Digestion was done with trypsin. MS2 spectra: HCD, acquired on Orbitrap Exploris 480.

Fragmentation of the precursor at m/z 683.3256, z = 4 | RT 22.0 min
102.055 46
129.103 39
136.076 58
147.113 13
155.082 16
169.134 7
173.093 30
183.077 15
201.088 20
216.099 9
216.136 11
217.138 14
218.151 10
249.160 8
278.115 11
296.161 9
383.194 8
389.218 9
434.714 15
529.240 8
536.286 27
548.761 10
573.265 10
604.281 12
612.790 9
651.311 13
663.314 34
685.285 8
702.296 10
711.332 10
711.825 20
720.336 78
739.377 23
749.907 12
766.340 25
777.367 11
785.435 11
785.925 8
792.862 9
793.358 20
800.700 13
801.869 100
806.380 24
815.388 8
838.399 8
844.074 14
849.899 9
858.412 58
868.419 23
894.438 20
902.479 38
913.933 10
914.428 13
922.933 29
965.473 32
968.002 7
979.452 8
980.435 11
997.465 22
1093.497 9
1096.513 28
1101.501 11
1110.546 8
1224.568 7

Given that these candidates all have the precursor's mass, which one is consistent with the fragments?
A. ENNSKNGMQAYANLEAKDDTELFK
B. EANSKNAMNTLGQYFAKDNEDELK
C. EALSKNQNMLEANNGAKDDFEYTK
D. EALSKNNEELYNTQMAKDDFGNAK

Candidate D, EALSKNNEELYNTQMAKDDFGNAK. Matched fragment ions of the b and y series: 2 for A, 3 for B, 7 for C and 22 for D.

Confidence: secure
Identified fragments:
801.869: y14++
720.336: y13++
136.076: Y immonium
858.412: y15++
102.055: a1
129.103: y1-H2O
663.314: y12++
965.473: y9
173.093: a2
922.933: y16++
1096.513: y10
536.286: y5
766.340: y7
806.380: y21+++
739.377: b7-H2O
868.419: b8-H2O
997.465: b9-H2O
793.358: y14-NH3++
894.438: y8
201.088: b2
711.825: y13-NH3++
183.077: b2-H2O
434.714: b8-H2O++
844.074: y22+++
651.311: y6
147.113: y1
914.428: y16-H2O++ M+1
604.281: y11-NH3++
1101.501: y19++
777.367: y20+++
216.136: int SK
278.115: int YN
548.761: y10++
711.332: y13-H2O++
218.151: y2
913.933: y16-H2O++
792.862: y14-H2O++
296.161: b3-H2O
612.790: y11++
849.899: y15-NH3++
216.099: int NT
389.218: y4
1110.546: b10-H2O
383.194: b4-H2O
1224.568: y11